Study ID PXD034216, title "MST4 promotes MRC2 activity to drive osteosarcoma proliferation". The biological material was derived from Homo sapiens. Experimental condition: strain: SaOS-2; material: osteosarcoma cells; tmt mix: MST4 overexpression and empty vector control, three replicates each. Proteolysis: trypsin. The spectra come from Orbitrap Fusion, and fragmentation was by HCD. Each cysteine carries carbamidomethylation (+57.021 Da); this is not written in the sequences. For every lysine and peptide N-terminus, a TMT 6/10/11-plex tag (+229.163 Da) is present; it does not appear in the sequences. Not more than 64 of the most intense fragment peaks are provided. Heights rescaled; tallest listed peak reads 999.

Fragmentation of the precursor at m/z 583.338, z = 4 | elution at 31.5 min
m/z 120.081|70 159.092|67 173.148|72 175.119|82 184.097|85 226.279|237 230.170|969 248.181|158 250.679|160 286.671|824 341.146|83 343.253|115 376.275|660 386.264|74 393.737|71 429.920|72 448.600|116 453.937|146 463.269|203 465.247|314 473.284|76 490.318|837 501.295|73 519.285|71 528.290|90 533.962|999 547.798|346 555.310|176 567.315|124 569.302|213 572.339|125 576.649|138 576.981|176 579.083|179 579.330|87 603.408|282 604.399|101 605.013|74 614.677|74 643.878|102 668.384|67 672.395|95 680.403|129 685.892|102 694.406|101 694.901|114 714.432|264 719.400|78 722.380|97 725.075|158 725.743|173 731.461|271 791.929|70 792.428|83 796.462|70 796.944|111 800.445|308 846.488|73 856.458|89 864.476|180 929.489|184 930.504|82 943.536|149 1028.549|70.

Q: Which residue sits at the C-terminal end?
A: K = lysine.

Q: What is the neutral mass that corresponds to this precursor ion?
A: 2329.323 Da; that is (m/z − 1.00728) times 4.

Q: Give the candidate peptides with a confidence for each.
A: RADLEDKTPDQLNK (confidence 99%)

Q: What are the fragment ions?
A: 230.170 intact tag, 286.671 b3++, 341.146 PDQ internal, 376.275 y1, 463.269 b8+++, 465.247 b6++, 490.318 y2, 533.962 b10+++, 555.310 b3-NH3, 572.339 b3, 576.649 b11+++, 576.981 b11+++ isotope, 579.083 parent-NH3++++, 579.330 parent-NH3++++ isotope, 603.408 y3, 643.878 b7++, 685.892 b8-NH3++, 694.406 b8++, 714.432 y4-NH3, 731.461 y4, 791.929 b10-NH3++, 792.428 b10-NH3++ isotope, 800.445 b10++, 846.488 y5, 864.476 b11++, 929.489 b6, 943.536 y6

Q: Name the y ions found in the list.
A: y1, y2, y3, y4, y5 and y6.

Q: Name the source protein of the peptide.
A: 52 kDa repressor of the inhibitor of the protein kinase (THAP12, O43422), residues 40 to 53.

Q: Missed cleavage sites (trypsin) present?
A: 2, on the C-terminal side of R1 and K7.

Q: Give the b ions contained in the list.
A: b3, b6, b7, b8, b10 and b11.